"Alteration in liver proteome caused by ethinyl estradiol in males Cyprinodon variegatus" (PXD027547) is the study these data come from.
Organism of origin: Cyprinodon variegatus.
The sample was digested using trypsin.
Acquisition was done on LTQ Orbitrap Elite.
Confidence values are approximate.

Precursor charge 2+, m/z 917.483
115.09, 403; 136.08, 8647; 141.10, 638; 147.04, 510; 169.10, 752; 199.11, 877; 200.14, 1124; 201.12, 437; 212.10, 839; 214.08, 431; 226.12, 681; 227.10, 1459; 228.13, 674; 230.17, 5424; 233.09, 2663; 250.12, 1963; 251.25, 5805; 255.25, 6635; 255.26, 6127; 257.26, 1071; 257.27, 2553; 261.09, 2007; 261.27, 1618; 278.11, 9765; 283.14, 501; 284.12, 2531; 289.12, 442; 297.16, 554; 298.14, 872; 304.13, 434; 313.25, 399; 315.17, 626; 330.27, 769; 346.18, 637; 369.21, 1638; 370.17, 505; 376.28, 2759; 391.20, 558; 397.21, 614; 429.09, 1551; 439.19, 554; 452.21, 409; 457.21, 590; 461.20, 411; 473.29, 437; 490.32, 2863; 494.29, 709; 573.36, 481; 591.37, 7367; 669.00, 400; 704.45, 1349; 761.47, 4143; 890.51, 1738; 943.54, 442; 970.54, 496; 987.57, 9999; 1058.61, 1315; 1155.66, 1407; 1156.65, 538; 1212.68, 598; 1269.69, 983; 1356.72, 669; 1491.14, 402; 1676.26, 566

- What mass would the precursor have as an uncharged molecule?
  1832.951 Da, obtained as 2 × (m/z − 1.00728).

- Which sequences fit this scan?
    YNISSGGPAPEGITNK[TMT6plex] (prob. 0.99)

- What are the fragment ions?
  y1 (376.28); y2 (490.32); y3 (591.37); y4 (704.45); y5 (761.47); y6 (890.51); y7 (987.57); y8 (1058.61); y9 (1155.66); y10 (1212.68); y11 (1269.69); y12 (1356.72); b2 (278.11); b3 (391.20); y2-NH3 (473.29); y3-H2O (573.36); y7-NH3 (970.54); b2-NH3 (261.09); b4-NH3 (461.20); a2 (250.12); int. PA-CO (141.10); int. PA (169.10); int. PE-CO (199.11); int. NI-CO (200.14); int. IS (201.12); int. GGP (212.10); int. GPA (226.12); int. PE (227.10); int. NI (228.13); int. GGPA (283.14); int. PEG (284.12); int. SSGG (289.12); int. NIS-H2O (297.16); int. APE (298.14); int. NIS (315.17); int. PEGI (397.21); int. PAPEG (452.21); Imm-Y (136.08); intact tag (230.17)

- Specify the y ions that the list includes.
  y1, y2, y3, y4, y5, y6, y7, y8, y9, y10, y11 and y12.

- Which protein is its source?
  Phosphoglucomutase 1 (A0A3Q2CA10), residues 131 to 146.